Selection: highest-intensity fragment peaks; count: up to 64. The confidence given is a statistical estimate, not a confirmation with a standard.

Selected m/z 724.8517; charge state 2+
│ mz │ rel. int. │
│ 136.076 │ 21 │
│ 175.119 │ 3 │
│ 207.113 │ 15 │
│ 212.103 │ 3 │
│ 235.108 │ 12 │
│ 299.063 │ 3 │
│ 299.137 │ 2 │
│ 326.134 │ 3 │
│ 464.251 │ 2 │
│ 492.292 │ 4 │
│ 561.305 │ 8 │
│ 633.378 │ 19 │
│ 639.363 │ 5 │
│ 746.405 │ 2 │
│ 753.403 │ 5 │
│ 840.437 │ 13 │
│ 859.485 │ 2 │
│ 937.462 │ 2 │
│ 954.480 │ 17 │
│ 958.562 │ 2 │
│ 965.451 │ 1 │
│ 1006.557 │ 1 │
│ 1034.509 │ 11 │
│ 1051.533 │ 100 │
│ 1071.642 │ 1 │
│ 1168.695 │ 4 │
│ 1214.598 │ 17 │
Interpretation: AYYPNSNFGFIR (high)
PTMs: none | Elemental formula: C69H93N17O18 | Theoretical neutral mass: 1447.6884 Da | Mass error: +0.3 ppm | Share of listed intensity explained: 82% | Backbone bonds with an ion: 8 of 11 | Protein: Pyrroline-5-carboxylate reductase (LOC113496805, A0A7E5VUL6) | Position in protein: 117-128 | Measured neutral mass: 1447.689 Da
Matched peaks: 175.119 (y1 +R) | 492.292 (y4 +GFI) | 639.363 (y5 +F) | 753.403 (y6 +N) | 840.437 (y7 +S) | 954.480 (y8 +N) | 1051.533 (y9 +P) | 1214.598 (y10 +Y) | 235.108 (b2 +AY) | 1034.509 (y9-NH3) | 207.113 (a2) | 212.103 (int PN) | 299.137 (int PNS) | 136.076 (imm(Y))

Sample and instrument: Organisms in this study: Spodoptera frugiperda and Trichoplusia ni. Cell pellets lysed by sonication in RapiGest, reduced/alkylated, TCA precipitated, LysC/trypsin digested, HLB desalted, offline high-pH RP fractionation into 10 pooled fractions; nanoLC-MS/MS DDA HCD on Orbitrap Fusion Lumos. Sample conditions: strain: High Five; material: cells; extract: tryptic peptides, high pH reversed-phase prefractionated; method: MaxQuant Andromeda peak list, HCD FTMS. Proteins were proteolysed with trypsin. The peak lists were processed by MaxQuant, which moves fragments of known charge to their 1+ m/z.